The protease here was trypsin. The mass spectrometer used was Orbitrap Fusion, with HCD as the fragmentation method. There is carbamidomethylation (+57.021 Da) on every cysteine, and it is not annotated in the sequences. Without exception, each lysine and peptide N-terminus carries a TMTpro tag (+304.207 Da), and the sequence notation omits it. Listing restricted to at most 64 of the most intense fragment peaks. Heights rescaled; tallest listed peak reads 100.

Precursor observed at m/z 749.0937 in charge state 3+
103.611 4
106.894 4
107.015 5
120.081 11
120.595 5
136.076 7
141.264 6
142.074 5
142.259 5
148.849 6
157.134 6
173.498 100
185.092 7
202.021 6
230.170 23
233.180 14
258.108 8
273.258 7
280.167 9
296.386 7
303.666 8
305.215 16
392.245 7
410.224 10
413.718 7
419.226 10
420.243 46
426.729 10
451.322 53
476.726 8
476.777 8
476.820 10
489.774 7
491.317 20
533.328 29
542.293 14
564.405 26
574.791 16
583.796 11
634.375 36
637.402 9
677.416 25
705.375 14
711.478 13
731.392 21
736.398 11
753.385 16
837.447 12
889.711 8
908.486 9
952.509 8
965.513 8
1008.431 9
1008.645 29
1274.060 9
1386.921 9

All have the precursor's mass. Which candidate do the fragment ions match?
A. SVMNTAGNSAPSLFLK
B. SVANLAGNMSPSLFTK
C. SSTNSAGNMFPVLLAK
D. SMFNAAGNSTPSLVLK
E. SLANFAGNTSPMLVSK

A
b and y ion matches: 10 for A, 3 for B, 2 for C, 3 for D and 3 for E.

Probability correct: 0.90
Identified fragments: [(120.081, "F immonium"), (305.215, "intact tag"), (392.245, "b1"), (451.322, "y1"), (491.317, "b2"), (564.405, "y2"), (711.478, "y3"), (736.398, "b4"), (837.447, "b5"), (908.486, "b6"), (965.513, "b7"), (1008.645, "y6")]